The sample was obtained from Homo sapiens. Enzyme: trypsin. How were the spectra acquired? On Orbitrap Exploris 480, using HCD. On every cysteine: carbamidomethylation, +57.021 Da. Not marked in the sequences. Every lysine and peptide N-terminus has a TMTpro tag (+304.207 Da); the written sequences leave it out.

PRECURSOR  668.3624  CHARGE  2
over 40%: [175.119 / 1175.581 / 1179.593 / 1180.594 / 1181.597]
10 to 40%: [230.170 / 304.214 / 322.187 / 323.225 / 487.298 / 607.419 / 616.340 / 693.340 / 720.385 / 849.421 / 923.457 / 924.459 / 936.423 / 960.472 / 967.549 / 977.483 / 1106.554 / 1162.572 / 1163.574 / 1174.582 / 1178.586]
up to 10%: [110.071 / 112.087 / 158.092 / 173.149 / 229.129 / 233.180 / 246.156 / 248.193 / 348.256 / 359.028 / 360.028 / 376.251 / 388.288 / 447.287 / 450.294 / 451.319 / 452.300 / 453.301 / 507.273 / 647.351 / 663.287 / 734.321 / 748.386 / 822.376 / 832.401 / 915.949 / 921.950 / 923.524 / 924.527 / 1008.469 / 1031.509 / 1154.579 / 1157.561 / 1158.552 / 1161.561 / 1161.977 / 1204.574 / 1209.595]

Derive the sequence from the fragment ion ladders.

The uncharged mass of the precursor at m/z 668.3624 (2+) is 1334.710 Da.

Take water plus a proton (19.018) as the start and read the y series from the C-terminus:
y1 175.119: +156.101 = R
y2 246.156: +71.037 = A
y4 487.298: +241.142 = a gap that fits L/I + Q (order open)
y5 616.340: +129.042 = E
y(n) 960.472: +344.132 = unidentified residues
Step from the last y ion to MH+: 375.25 = A with the terminal +304.21

b ions read from the N-terminal end; the starting point is a proton (1.007):
b1 376.251: +375.244 = A with the terminal +304.21
b(n) 720.385: +344.134 = unidentified residues
b(n) 849.421: +129.036 = E
b(n) 977.483: +128.062 = Q
Between the last b ion and the whole peptide (MH+ - H2O): 340.22 = unidentified residues

Across the two ladders, b 977.483 to the complement of y 246.156: 113.09 = L/I

Together the steps give A{344.134}EQLAR, with each open stretch written as its mass. L is written for L/I.

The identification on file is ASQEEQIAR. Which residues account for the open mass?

344.134 Da is SQE, whose residues add up to 344.133.
The whole peptide comes to 1334.711 Da, against 1334.710 measured.

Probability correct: 0.99
Explained peaks:
175.12	y(1)
960.47	y(8)
849.42	b(5)
487.30	y(4)
977.48	b(6)
720.39	b(4)
616.34	y(5)
158.09	y(1)-17
112.09	R-17 immonium
376.25	b(1)
229.13	y(2)-17
348.26	a(1)
832.40	b(5)-17
246.16	y(2)
Another precursor seems to contribute: SDADENVSASDKR [z=3] - b(2) 507.27, y(2) 607.42, b(4) 693.34, b(5) 822.38, b(6) 936.42, y(6) 967.55